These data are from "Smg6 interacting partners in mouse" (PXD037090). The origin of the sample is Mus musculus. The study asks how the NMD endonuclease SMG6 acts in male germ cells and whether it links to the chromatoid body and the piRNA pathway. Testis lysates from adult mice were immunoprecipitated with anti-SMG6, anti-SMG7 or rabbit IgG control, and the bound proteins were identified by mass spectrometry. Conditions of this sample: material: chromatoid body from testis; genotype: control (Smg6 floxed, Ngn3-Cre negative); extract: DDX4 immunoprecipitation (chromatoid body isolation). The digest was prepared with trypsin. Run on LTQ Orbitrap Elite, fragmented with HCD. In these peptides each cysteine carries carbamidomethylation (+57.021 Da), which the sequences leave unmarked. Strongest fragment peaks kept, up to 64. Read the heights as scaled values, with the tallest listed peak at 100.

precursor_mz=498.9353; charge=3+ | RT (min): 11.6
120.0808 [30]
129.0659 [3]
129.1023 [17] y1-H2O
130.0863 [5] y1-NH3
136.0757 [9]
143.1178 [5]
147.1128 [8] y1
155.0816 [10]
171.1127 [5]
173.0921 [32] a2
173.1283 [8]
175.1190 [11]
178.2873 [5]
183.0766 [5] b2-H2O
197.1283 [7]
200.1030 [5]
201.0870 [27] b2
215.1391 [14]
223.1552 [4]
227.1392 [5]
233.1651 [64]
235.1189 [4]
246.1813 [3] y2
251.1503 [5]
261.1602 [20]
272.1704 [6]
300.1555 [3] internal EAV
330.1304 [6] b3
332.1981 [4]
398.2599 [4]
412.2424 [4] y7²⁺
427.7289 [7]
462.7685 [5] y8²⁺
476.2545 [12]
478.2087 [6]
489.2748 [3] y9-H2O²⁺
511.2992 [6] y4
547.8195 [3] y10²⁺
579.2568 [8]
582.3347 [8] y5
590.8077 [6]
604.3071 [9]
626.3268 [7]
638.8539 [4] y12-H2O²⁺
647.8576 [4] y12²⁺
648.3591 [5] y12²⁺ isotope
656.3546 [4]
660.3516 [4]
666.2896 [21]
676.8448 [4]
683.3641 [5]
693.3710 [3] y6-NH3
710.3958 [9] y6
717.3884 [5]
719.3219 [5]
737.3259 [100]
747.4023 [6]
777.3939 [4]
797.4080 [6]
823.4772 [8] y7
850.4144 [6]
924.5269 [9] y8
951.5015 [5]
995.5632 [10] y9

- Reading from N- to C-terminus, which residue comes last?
  K (lysine).

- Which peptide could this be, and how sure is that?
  {"AEEAVATLQAHQVK": "99%"}
Further peaks fit a co-eluting peptide: FIASTGMDR [z=2] - 175.1190 -> y1 | 261.1602 -> b2 | 332.1981 -> b3 | 478.2087 -> y4 | 579.2568 -> y5 | 666.2896 -> y6 | 737.3259 -> y7 | 850.4144 -> y8